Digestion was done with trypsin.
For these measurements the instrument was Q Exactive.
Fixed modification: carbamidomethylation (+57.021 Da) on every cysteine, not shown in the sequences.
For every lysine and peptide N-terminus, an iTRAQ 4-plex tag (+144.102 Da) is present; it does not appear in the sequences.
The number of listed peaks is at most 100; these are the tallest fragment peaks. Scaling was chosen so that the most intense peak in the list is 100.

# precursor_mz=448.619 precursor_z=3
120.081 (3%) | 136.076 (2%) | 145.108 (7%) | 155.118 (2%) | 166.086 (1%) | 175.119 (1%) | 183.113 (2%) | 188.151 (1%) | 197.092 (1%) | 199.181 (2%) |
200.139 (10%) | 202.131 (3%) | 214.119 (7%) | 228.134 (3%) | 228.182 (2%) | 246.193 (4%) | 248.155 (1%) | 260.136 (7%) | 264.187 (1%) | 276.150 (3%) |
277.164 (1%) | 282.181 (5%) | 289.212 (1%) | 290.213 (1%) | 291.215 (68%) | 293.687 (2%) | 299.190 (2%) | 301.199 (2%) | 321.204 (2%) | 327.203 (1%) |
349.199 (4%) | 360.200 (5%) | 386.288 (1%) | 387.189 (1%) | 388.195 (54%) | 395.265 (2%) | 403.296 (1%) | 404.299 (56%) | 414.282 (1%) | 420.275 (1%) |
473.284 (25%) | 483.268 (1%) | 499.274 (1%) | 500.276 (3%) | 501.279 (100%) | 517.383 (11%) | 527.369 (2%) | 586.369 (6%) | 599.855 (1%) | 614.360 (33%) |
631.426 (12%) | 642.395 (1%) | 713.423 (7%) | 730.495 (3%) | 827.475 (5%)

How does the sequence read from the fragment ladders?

The neutral mass is 1342.835 Da for the 3+ precursor at m/z 448.619.

y series, read from the C-terminus, starting from water plus a proton (19.018):
y1 291.215: +272.197 = K(+144.10)
y2 404.299: +113.084 = L/I
y3 517.383: +113.084 = L/I
y4 631.426: +114.043 = N
y5 730.495: +99.069 = V
From: last y ion; to: whole peptide (MH+); difference: 613.35 = a stretch of undetermined residues

b ladder from the N-terminus, baseline proton = 1.007:
b1 260.136: +259.129 = D with the terminal +144.10
b2 388.195: +128.059 = Q
b3 501.279: +113.084 = L/I
b4 614.360: +113.081 = L/I
b6 827.475: +213.115 = a gap consistent with G + R, or N + V
(MH+ - H2O) less the final b ion: 498.36 = a stretch of undetermined residues

DQLIVNLLK matches; calculated mass 1342.843 Da. The mass differences alone cannot distinguish L from I.

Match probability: 0.99
Peak annotations: 145.108 -> intact tag, 200.139 -> NL-28 internal, 214.119 -> VN internal, 228.134 -> NL internal, 260.136 -> b1, 291.215 -> y1, 327.203 -> IVN internal, 360.200 -> a2, 386.288 -> y2-18, 388.195 -> b2, 404.299 -> y2, 473.284 -> a3, 483.268 -> b3-18, 501.279 -> b3, 517.383 -> y3, 586.369 -> a4, 614.360 -> b4, 631.426 -> y4, 730.495 -> y5, 827.475 -> b6